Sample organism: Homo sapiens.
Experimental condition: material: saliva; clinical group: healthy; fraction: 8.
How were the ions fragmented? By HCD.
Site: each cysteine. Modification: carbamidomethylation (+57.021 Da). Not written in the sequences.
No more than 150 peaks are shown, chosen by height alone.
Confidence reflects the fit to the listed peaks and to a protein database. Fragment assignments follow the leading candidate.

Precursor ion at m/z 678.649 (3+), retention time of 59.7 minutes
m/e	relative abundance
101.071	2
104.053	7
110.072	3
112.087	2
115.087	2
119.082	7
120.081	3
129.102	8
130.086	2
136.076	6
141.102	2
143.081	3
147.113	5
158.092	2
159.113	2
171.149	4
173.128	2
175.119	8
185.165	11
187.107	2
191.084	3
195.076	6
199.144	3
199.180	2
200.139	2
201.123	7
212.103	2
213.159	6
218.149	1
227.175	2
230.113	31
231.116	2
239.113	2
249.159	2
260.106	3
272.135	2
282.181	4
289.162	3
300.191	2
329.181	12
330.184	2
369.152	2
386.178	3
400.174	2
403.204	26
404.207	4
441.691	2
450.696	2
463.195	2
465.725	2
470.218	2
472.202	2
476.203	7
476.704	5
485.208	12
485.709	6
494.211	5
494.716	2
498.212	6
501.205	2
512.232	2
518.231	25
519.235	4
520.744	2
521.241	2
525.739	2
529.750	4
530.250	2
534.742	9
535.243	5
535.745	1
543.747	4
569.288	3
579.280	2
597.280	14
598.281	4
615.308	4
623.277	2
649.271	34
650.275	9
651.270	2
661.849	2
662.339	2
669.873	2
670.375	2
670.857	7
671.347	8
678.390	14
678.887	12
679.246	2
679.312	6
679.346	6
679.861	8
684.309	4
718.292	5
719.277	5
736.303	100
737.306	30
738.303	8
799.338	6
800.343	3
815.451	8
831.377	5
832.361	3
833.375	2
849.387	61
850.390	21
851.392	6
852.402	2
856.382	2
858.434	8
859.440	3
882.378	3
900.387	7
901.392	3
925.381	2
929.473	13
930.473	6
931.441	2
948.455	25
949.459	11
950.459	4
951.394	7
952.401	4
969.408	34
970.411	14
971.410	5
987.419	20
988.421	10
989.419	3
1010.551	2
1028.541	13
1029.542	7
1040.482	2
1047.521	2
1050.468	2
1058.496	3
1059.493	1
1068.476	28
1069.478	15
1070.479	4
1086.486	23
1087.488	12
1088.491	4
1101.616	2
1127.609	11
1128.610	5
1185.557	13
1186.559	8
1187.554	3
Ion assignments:
175.119  y(1)
289.162  y(2)
403.204  y(3)
518.231  y(4)
649.271  y(5)
736.303  y(6)
849.387  y(7)
948.455  y(8)
1047.521  y(9)
260.106  b(2)
498.212  b(4)
597.280  b(5)
684.309  b(6)
799.338  b(7)
400.174  b(7)²⁺
900.387  b(8)
450.696  b(8)²⁺
987.419  b(9)
494.211  b(9)²⁺
1086.486  b(10)
543.747  b(10)²⁺
1185.557  b(11)
158.092  y(1)-NH3
272.135  y(2)-NH3
386.178  y(3)-NH3
501.205  y(4)-NH3
718.292  y(6)-H2O
719.277  y(6)-NH3
831.377  y(7)-H2O
832.361  y(7)-NH3
465.725  y(8)-H2O²⁺
882.378  b(8)-H2O
441.691  b(8)-H2O²⁺
969.408  b(9)-H2O
485.208  b(9)-H2O²⁺
1068.476  b(10)-H2O
534.742  b(10)-H2O²⁺
470.218  a(4)
569.288  a(5)
1058.496  a(10)
159.113  int VS-CO
171.149  int VV-CO
173.128  int LS-CO
185.165  int VL-CO
187.107  int VS
199.144  int VV
201.123  int LS
212.103  int QT-H2O
213.159  int VL
230.113  int QT
239.113  int TH
282.181  int VLS-H2O
300.191  int VLS
101.071  imm. Q
104.053  imm. M
110.072  imm. H
112.087  imm. R-NH3
231.116  int QT M+1
404.207  y(3) M+1
485.709  b(9)-H2O²⁺ M+1
494.716  b(9)²⁺ M+1
519.235  y(4) M+1
535.243  b(10)-H2O²⁺ M+1
535.745  b(10)-H2O²⁺ M+2
598.281  b(5) M+1
650.275  y(5) M+1
737.306  y(6) M+1
738.303  y(6) M+2
800.343  b(7) M+1
850.390  y(7) M+1
851.392  y(7) M+2
852.402  y(7) M+3
901.392  b(8) M+1
949.459  y(8) M+1
950.459  y(8) M+2
970.411  b(9)-H2O M+1
971.410  b(9)-H2O M+2
988.421  b(9) M+1
989.419  b(9) M+2
1059.493  a(10) M+1
1069.478  b(10)-H2O M+1
1070.479  b(10)-H2O M+2
1087.488  b(10) M+1
1088.491  b(10) M+2
1186.559  b(11) M+1
1187.554  b(11) M+2
Proposed sequence: MQTHVSDTSVVLSMDNNR
Probability: 0.99
Modifications: none
Chemical formula: C81H136N26O31S2
Intensity explained: 74%
Neutral mass: 2032.925 Da